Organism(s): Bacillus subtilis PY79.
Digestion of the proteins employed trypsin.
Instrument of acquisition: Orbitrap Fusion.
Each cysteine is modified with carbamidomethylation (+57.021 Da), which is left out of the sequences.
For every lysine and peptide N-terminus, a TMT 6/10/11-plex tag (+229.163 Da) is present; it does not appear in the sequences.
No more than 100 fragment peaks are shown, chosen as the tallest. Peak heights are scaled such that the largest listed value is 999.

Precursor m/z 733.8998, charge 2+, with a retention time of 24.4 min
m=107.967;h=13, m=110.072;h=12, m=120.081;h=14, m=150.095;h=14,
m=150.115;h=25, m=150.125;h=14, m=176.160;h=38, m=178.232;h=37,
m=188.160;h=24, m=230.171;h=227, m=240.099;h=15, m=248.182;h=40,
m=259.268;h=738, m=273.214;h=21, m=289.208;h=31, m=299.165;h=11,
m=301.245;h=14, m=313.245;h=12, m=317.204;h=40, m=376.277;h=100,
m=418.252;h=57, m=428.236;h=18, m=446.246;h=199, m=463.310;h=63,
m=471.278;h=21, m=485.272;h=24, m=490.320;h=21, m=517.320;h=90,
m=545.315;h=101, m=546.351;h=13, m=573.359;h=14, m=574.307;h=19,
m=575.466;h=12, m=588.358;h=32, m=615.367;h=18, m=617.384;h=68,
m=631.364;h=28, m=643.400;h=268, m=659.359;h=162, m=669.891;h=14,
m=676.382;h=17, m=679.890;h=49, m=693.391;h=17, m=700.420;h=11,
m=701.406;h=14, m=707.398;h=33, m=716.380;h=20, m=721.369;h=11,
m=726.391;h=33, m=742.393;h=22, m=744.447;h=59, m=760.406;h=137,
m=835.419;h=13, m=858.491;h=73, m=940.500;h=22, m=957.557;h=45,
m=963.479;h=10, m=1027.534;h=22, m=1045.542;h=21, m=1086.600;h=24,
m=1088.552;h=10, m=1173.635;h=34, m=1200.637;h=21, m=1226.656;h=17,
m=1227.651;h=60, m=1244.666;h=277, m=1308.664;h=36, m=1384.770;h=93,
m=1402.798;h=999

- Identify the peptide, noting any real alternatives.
  SEVNTPM(ox)SK
Probability correct: 99%

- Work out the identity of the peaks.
  230.171 is intact tag | 289.208 is a1+ | 317.204 is b1+ | 376.277 is y1+ | 418.252 is a2+ | 428.236 is b2-H2O+ | 446.246 is b2+ | 463.310 is y2+ | 517.320 is a3+ | 545.315 is b3+ | 631.364 is a4+ | 643.400 is y4-CH4SO+ | 659.359 is b4+ | 707.398 is y4+ | 742.393 is b5-H2O+ | 744.447 is y5-CH4SO+ | 760.406 is b5+ | 858.491 is y6-CH4SO+ | 940.500 is b7-CH4SO+ | 957.557 is y7-CH4SO+ | 1027.534 is b8-CH4SO+ | 1086.600 is y8-CH4SO+

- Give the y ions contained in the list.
  y1, y2 and y4.

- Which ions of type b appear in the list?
  b1, b2, b3, b4 and b5.

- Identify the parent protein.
  Valine--tRNA ligase (valS, Q05873), residues 742 to 750.

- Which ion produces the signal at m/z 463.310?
  That's y2+ at m/z 463.310, in other words the last 2 residues (SK), charge 1+.